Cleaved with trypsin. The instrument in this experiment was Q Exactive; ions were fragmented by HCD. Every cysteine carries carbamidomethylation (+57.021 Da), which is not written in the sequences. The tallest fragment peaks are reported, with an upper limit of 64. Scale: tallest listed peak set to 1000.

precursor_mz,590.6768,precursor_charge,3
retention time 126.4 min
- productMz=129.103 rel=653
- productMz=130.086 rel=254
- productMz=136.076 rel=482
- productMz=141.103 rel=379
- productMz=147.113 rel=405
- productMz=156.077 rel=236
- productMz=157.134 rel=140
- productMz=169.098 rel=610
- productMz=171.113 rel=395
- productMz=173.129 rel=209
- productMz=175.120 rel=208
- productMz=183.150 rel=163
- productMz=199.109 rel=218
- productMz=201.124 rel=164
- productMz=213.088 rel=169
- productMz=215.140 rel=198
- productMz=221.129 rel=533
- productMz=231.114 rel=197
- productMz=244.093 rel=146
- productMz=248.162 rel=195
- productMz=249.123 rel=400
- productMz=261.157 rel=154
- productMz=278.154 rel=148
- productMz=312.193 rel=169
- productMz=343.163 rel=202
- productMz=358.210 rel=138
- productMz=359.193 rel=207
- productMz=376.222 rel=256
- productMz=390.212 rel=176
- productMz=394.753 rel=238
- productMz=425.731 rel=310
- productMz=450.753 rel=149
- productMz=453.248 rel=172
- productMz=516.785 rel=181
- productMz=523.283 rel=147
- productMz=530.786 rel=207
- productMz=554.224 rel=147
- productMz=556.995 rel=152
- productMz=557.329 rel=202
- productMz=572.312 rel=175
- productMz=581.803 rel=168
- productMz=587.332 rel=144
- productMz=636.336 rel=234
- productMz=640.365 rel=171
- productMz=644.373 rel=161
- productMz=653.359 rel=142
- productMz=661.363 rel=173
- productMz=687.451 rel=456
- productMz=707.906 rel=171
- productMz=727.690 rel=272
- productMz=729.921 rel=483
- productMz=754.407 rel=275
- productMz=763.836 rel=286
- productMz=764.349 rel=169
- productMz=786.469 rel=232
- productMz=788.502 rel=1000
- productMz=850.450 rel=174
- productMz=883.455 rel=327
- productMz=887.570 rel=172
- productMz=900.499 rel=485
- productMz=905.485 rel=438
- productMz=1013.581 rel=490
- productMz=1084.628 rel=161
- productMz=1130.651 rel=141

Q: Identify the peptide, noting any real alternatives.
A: TPITQVNEVTGTLRIK
Probability correct: 0.99

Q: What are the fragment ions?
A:
129.103: y1-H2O
130.086: y1-NH3
147.113: y1
171.113: a2
199.109: b2
312.193: b3
343.163: int(VNE)
359.193: int(VTGT)
394.753: y7++
523.283: b5-H2O
556.995: y15+++
557.329: y15+++ 13C
640.365: b6
687.451: y6
729.921: y13++
754.407: b7
786.469: y14++
788.502: y7
883.455: b8
887.570: y8
1130.651: y10